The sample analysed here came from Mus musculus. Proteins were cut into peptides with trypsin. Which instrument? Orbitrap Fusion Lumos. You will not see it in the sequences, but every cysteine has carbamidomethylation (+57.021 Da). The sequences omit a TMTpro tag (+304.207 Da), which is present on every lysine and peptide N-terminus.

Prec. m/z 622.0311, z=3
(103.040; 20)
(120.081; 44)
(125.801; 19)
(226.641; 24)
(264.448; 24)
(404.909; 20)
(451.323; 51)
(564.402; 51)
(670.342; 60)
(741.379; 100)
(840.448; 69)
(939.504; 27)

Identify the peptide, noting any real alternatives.
SYDAVVFDVLK, 0.99

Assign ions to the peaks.
y1 +K (451.32), y2 +L (564.40), b3 +SYD (670.34), b4 +A (741.38), b5 +V (840.45), Imm-F (120.08)